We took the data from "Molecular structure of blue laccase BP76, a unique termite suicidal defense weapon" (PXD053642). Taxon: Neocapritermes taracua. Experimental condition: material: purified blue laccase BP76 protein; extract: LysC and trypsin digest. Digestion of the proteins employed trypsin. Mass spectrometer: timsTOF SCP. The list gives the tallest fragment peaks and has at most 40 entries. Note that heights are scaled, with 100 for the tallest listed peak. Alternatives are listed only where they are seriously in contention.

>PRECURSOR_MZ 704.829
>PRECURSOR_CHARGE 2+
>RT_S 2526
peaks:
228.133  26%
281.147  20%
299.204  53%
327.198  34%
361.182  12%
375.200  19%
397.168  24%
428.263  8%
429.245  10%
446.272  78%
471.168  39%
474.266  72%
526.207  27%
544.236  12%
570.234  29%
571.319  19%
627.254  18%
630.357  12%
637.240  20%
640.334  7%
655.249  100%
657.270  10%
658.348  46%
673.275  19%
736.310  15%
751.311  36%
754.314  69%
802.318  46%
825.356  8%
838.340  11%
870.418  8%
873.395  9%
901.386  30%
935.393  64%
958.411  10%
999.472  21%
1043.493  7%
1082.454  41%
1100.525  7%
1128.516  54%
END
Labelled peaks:
- y2+ +VY, 281.147
- y6+, 751.311
- y7+ +S, 838.340
- y8+ +P, 935.393
- y9+ +F, 1082.454
- b3+ +GLG, 228.133
- b4+ +V, 327.198
- b5+ +F, 474.266
- b6+ +P, 571.319
- b7+ +S, 658.348
- b9+ +PD, 870.418
- b10+ +E, 999.472
- b11+ +E, 1128.516
- b7-H2O+, 640.334
- a4+, 299.204
- a5+, 446.272
- a7+, 630.357
- a11+, 1100.525
- int. PSPD, 397.168
- int. PDEE, 471.168
- int. PSPDE, 526.207
- int. PDEEV, 570.234
- int. PSPDEE, 655.249
Putative peptide: GLGVFPSPDEEVY
Match confidence: 99%
Bonds covered: 8 of 12
Observed mass: 1407.643 Da
Specificity: one end was not made by the enzyme
Order taken from the database: G1-G3, P8-D9, V12-Y13